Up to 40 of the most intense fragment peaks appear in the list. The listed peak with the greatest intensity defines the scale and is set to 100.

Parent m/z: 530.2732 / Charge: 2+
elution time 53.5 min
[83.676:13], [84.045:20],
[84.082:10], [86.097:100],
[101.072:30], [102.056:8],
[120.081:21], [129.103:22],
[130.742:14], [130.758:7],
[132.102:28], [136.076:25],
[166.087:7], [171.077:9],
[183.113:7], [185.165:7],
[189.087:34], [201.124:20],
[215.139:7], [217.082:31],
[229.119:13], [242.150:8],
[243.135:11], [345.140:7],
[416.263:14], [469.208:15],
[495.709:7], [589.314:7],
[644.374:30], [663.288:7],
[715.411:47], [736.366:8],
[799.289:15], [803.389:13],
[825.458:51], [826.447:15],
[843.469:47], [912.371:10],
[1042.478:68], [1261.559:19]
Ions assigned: 84.045 -> Imm-E-H2O | 86.097 -> Imm-L/I | 101.072 -> Imm-Q | 102.056 -> Imm-E | 132.102 -> y1 | 189.087 -> a2 | 201.124 -> DL-CO internal | 217.082 -> b2 | 229.119 -> DL internal | 242.150 -> y2-H2O | 243.135 -> y2-NH3 | 345.140 -> b3 | 416.263 -> y3 | 644.374 -> y5 | 715.411 -> y6 | 825.458 -> y7-H2O | 826.447 -> y7-NH3 | 843.469 -> y7
Candidates, best first:
1. SEQADLRQL (99%)
Modified residues: none | Chemical formula: C43H74N14O17 | Theoretical neutral mass: 1058.5356 Da | Precursor mass error: -3.6 ppm | Backbone bonds with an ion: 5 of 8 | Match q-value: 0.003 | Taxon: Homo sapiens | Neutral mass: 1058.532 Da

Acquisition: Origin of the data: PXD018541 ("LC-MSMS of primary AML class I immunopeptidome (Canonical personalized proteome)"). The sample was sourced from Homo sapiens. Conditions of this sample: material: xenograft tumor from NSG mouse; clinical group: acute myeloid leukemia; extract: MHC class I peptides. Note that the peptides were measured with no protease digestion. What were the spectra measured on? Q Exactive HF.